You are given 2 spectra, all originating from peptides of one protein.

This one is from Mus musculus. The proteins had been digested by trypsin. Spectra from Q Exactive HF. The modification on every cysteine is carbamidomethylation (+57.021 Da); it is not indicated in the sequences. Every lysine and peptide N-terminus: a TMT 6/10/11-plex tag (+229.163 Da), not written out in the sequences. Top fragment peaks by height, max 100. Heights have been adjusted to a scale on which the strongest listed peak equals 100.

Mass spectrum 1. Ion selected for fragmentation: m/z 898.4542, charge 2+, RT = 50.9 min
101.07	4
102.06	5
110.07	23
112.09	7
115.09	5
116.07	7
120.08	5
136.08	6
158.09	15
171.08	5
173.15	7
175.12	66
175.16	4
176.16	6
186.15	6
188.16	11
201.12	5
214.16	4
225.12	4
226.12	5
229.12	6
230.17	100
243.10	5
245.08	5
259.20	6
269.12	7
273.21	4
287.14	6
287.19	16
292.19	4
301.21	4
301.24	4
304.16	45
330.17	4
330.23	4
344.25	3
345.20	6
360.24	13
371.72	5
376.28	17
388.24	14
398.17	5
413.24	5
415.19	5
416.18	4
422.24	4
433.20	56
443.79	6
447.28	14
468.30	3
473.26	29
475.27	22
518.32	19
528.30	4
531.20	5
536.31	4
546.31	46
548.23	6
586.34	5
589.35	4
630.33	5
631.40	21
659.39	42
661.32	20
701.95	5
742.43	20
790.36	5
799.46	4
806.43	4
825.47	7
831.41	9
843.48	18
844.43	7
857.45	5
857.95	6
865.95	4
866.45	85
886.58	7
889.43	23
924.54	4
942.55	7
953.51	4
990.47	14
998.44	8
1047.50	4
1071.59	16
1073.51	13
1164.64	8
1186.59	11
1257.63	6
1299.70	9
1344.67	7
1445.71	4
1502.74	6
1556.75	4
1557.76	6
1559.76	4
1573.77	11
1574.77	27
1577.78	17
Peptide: GTSALM(+15.99)TVELDEER 99%
Interpreted peaks: 230.17 = tag ion, 866.45 = prec-CH4SO++, 175.12 = y1, 433.20 = y3, 546.31 = b4, 304.16 = y2, 659.39 = b5, 889.43 = y7, 475.27 = b3, 631.40 = a5, 742.43 = b6-CH4SO, 661.32 = y5, 518.32 = a4, 843.48 = b7-CH4SO, 1071.59 = b9-CH4SO, 287.19 = b1, 158.09 = y1-NH3, 447.28 = a3, 388.24 = b2, 990.47 = y8, 1073.51 = y9-CH4SO, 360.24 = a2, 1186.59 = y10-CH4SO, 1299.70 = b11-CH4SO, 1344.67 = y12-CH4SO, 112.09 = immonium R-NH3, 942.55 = b8-CH4SO, 548.23 = y4, 287.14 = y2-NH3, 1257.63 = y11-CH4SO, 259.20 = a1, 531.20 = y4-NH3, 790.36 = y6, 102.06 = immonium E, 415.19 = y3-H2O, 528.30 = b4-H2O, 1445.71 = y13-CH4SO, 806.43 = b6, 416.18 = y3-NH3, 330.17 = TVE internal

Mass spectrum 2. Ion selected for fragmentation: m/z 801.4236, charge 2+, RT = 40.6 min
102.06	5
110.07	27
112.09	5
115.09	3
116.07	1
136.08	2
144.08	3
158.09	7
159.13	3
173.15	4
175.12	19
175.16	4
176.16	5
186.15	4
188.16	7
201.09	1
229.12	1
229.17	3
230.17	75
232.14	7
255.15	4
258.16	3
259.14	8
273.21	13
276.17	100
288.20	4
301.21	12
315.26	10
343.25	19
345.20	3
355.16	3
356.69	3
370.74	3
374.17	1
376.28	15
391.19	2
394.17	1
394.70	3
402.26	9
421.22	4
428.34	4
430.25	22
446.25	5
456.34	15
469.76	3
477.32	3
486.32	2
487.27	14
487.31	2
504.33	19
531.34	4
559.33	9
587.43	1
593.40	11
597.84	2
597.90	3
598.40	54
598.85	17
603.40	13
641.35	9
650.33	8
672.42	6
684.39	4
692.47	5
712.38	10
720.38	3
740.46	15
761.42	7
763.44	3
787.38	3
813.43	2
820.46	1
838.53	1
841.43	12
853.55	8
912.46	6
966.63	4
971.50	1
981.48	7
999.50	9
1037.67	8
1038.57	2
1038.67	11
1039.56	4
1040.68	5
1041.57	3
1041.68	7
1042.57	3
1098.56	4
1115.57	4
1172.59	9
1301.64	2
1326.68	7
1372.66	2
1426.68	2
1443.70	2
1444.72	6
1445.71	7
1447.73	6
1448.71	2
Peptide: AEGPGAEASVLDTR 99%
Interpreted peaks: 276.17 = y2, 230.17 = tag ion, 430.25 = b2, 175.12 = y1, 487.27 = b3, 273.21 = a1, 301.21 = b1, 841.43 = b7, 712.38 = b6, 641.35 = b5, 402.26 = a2, 1172.59 = y12, 999.50 = b9, 259.14 = y2-NH3, 158.09 = y1-NH3, 981.48 = b9-H2O, 761.42 = y7, 1326.68 = b12, 912.46 = b8, 102.06 = immonium E, 112.09 = immonium R-NH3, 1098.56 = b10, 684.39 = a6, 1115.57 = y11, 355.16 = PGAE internal, 258.16 = y2-H2O, 1301.64 = y13, 813.43 = a7, 391.19 = y3, 971.50 = a9, 374.17 = y3-NH3

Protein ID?
Supervillin (Svil, Q8K4L3).